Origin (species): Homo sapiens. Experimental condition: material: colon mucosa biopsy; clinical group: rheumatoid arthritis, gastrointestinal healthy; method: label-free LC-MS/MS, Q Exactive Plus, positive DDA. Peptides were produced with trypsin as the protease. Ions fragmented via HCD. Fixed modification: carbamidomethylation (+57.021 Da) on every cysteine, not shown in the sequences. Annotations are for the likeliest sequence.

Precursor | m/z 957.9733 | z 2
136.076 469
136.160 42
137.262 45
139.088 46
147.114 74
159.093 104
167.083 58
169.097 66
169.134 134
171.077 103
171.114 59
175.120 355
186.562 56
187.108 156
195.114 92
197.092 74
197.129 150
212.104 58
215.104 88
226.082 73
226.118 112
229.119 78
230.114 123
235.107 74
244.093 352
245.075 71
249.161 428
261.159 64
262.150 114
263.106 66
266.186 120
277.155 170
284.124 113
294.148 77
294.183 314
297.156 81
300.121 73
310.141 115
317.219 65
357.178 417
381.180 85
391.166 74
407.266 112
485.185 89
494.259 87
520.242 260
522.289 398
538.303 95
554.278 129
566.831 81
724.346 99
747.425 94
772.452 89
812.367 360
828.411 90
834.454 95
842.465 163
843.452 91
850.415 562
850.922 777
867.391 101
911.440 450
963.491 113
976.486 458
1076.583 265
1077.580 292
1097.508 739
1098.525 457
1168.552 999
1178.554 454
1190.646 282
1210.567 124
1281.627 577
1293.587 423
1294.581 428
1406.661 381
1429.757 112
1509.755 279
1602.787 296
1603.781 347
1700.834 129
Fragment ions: imm Y = 136.076, imm W = 159.093, y1 = 175.120, a2 = 249.161, b2 = 277.155, LQD internal = 357.178, b4 = 520.242, y4 = 554.278, y6 = 812.367, y7 = 911.440, y8 = 1097.508, y9 = 1168.552, y10 = 1281.627, y12 = 1509.755, b13 = 1602.787, b13 iso1 = 1603.781
Assignment: YLQDLLAWVEENQHR as its M+1 isotope (confidence 85%); alternatively YLQ[Deamidated]DLLAWVEENQHR (confidence 5%)
The extra dalton could be deamidation or an isotope peak.
Modifications: none; Molecular formula: C86H128N24O26; Cleavages seen: 11 of 14; Taxon: Homo sapiens